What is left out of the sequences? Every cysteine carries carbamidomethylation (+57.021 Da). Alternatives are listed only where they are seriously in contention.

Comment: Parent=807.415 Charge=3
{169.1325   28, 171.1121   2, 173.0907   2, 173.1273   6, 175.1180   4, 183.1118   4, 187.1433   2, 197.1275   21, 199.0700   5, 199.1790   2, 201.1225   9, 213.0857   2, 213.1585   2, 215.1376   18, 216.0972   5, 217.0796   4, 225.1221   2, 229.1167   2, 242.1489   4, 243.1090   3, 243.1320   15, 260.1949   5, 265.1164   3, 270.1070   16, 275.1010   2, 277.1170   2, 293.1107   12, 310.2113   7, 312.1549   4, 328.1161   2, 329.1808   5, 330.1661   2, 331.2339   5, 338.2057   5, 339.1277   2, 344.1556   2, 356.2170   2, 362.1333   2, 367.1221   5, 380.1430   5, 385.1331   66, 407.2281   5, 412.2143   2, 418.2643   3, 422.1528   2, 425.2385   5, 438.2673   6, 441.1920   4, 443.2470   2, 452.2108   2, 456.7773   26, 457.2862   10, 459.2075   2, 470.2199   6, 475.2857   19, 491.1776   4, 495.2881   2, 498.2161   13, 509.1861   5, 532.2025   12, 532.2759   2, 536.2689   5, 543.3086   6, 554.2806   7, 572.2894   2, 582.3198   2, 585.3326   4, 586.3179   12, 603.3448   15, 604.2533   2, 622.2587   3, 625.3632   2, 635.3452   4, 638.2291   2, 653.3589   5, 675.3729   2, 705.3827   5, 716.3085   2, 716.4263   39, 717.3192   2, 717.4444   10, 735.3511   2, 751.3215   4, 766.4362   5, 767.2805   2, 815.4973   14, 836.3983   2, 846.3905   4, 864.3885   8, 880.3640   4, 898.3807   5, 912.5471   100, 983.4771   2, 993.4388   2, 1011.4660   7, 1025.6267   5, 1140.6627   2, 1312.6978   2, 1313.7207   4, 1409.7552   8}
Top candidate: ELLSEYEFPGDDLPVIQGSALK
Estimated confidence: high
Modifications: none; Elemental formula: C110H170N24O37; Calculated monoisotopic mass: 2419.2159 Da; Share of listed intensity explained: 79%; Residues whose order the peaks leave open: E1-L2, G10-D11, L21-K22
Annotation:
ion	m/z
internal-PV-CO	169.1325
internal-PV	197.1275
internal-SE-H2O	199.0700
y4-NH3(2+)	201.1225
internal-VI	213.1585
a2	215.1376
internal-GSA	216.0972
internal-SE	217.0796
b2-H2O	225.1221
internal-DL	229.1167
internal-IQ	242.1489
b2	243.1320
y2	260.1949
internal-EY-CO	265.1164
internal-PGD	270.1070
internal-EY-H2O	275.1010
internal-EF	277.1170
internal-EY	293.1107
internal-LPV	310.2113
internal-LSE-H2O	312.1549
internal-GSAL	329.1808
internal-LSE	330.1661
y3	331.2339
b3-H2O	338.2057
internal-QGSA	344.1556
b3	356.2170
internal-SEY-H2O	362.1333
internal-SEY	380.1430
internal-PGDD	385.1331
y4	418.2643
internal-EYE	422.1528
b4-H2O	425.2385
internal-PVIQ	438.2673
b4	443.2470
y9(2+)	456.7773
y5	475.2857
internal-PVIQG	495.2881
internal-PGDDL	498.2161
internal-SEYE	509.1861
b5-H2O	554.2806
b5	572.2894
internal-PVIQGS	582.3198
y6-H2O	585.3326
y6-NH3	586.3179
y6	603.3448
y14(2+)	705.3827
y7	716.4263
b6	735.3511
y8	815.4973
a7	836.3983
b7-H2O	846.3905
b7	864.3885
y9	912.5471
b8-H2O	993.4388
b8	1011.4660
y10	1025.6267
y11	1140.6627
y13	1312.6978
y14	1409.7552

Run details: The proteins underwent trypsin digestion. Acquired on Q Exactive.